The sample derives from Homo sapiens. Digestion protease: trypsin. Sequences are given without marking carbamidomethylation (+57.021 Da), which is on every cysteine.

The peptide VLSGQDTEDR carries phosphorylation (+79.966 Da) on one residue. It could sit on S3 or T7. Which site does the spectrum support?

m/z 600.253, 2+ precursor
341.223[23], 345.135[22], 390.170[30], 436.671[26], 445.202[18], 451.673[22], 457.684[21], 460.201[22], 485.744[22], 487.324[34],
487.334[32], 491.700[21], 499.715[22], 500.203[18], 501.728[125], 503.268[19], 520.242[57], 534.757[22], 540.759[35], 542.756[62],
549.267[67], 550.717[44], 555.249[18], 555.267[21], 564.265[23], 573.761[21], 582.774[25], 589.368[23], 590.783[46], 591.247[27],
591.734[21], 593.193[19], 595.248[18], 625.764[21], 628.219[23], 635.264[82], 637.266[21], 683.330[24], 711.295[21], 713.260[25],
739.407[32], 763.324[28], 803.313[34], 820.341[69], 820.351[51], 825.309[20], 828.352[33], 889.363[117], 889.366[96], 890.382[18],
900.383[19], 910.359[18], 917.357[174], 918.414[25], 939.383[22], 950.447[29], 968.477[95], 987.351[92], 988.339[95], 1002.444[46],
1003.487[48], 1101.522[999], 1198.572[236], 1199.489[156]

For y4 at 520.242, y5 at 635.264 and y7 at 820.341, S3 gives a match and placement on T7 gives none. It sits on S3: VLS(+79.97)GQDTEDR.

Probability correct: 99%
Peaks accounted for: {"y9-98(2+)": 501.728, "y4": 520.242, "y9(2+)": 550.717, "precursor-18(2+)": 591.247, "precursor-17(2+)": 591.734, "y5": 635.264, "b7-98": 683.330, "y6": 763.324, "y7-17": 803.313, "y7": 820.341, "y8-98": 889.366, "b8": 910.359, "y8": 987.351, "y9-98": 1002.444, "precursor": 1199.489}